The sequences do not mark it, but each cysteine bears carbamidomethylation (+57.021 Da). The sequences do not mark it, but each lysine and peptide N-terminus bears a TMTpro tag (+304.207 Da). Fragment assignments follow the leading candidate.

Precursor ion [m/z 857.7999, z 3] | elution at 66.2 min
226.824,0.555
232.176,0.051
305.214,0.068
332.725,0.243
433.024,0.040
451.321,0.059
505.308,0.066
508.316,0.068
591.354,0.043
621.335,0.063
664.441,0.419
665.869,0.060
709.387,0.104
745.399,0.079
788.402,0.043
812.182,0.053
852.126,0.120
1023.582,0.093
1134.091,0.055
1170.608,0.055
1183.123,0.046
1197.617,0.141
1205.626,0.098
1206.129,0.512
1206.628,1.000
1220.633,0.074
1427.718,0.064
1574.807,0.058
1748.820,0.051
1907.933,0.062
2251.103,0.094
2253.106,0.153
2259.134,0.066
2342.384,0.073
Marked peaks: 305.214: whole tag; 332.725: y3²⁺; 621.335: y8²⁺; 664.441: y3; 665.869: b6²⁺; 709.387: b7²⁺; 852.126: prec-NH3³⁺; 1023.582: y6; 1427.718: y10; 1574.807: y11; 1907.933: b11
Proposed peptide: MKEFGESMPFDGKR (highly likely)
PTMs: only the fixed ones
Chemical formula: C96[13C]21H186N22[15N]6O31S2
Calculated monoisotopic mass: 2570.3807 Da
Precursor error: -1.1 ppm

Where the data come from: Protein cleavage by trypsin. The data come from Orbitrap Fusion Lumos.